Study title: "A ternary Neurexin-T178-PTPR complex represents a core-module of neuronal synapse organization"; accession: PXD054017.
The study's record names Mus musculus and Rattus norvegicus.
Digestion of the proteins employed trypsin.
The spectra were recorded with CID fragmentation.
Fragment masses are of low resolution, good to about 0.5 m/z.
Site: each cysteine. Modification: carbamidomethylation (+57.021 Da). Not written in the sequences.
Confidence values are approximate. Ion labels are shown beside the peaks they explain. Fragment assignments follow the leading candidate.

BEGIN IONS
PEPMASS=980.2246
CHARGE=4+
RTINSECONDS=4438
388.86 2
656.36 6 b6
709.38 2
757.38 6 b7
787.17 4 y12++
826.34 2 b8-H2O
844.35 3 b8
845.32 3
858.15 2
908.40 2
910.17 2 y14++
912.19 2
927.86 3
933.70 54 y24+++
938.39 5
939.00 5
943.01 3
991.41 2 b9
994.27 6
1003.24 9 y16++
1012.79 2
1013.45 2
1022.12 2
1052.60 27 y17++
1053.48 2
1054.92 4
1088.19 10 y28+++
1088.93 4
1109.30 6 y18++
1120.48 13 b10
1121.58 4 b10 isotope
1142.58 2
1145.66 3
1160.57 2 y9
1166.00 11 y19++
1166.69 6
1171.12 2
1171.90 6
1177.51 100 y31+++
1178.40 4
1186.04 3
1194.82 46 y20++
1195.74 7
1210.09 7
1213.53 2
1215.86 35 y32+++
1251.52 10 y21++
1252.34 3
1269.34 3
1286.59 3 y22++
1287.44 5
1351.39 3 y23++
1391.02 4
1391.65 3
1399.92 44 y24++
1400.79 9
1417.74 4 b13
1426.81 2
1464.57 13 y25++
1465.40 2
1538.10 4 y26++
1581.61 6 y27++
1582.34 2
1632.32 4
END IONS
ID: ICDPGLTSFEPEALGNLVEGMDFHKFYFENLLSK
ID confidence: 0.99
Modified residues: only the fixed ones | Chemical formula: C179H265N41O54S2 | Monoisotopic mass: 3916.8692 Da | Mass error: +0.0 ppm | Explained intensity: 77% | Bond coverage: 18 of 33 | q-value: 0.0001 | Observed mass: 3916.869 Da